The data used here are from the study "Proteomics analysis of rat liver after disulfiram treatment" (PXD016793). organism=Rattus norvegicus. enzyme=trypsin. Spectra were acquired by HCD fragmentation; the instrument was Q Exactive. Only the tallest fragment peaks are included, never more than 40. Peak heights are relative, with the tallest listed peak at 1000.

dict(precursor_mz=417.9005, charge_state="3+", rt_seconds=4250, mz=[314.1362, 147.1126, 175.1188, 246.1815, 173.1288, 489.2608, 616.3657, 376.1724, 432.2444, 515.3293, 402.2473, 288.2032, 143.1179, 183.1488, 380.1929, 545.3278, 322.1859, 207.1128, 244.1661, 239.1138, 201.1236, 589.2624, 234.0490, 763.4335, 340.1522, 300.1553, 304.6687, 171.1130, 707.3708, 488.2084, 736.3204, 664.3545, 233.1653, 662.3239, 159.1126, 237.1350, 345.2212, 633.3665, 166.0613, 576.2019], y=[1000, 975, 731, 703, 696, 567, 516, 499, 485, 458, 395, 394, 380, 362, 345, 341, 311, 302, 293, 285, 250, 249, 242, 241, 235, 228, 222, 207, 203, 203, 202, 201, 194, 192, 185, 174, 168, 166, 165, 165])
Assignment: HTHLFALGEVK, probability 0.99
Calculated monoisotopic mass: 1250.6772 Da
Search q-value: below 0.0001
Residues whose order the peaks leave open: H1-T2, G8-E9
Labelled peaks:
mz,ion
147.1126,y1
246.1815,y2
489.2608,b4
616.3657,y6
376.1724,b3
432.2444,y4
545.3278,y5
239.1138,b2
763.4335,y7
300.1553,internal LGE